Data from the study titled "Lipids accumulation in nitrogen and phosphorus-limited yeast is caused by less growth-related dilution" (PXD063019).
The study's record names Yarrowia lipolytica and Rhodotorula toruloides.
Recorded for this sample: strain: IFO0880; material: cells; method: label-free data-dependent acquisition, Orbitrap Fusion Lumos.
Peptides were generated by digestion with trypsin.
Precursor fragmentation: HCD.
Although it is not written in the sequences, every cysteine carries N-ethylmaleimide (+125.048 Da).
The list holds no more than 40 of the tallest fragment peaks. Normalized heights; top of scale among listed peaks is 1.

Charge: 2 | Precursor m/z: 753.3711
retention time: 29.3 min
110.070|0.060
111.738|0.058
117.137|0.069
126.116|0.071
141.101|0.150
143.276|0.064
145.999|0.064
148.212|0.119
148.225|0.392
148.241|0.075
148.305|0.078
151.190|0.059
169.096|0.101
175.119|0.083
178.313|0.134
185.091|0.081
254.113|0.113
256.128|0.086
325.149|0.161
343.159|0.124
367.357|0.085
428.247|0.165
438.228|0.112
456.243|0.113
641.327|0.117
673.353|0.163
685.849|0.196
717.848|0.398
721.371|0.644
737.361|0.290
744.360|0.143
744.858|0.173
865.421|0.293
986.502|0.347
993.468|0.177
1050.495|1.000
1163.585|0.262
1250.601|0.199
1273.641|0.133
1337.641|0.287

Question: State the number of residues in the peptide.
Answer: A total of 14 residues.

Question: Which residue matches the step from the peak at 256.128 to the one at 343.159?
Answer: That is a gap of 87.031, so it matches serine (S) (residue mass 87.032).

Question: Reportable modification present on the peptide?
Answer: Affirmative: oxidation on M10.

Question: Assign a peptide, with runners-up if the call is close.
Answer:
1. APSSLGQQSM(ox)TNLR | 99%

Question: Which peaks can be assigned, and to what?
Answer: 175.12 y1 | 737.36 y6 | 865.42 y7 | 993.47 y8 | 1050.50 y9 | 1163.59 y10 | 1250.60 y11 | 1337.64 y12 | 717.85 y13^2 | 169.10 b2 | 256.13 b3 | 343.16 b4 | 456.24 b5 | 641.33 b7 | 986.50 y9-CH4SO | 1273.64 y12-CH4SO | 685.85 y13-CH4SO^2 | 325.15 b4-H2O | 438.23 b5-H2O | 141.10 a2 | 428.25 a5 | 721.37 p-CH4SO^2 | 744.36 p-H2O^2 | 744.86 p-NH3^2 | 185.09 PS internal

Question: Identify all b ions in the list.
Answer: b2, b3, b4, b5 and b7.

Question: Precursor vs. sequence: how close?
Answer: The m/z calculates to 753.3725, so the error is -1.8 ppm.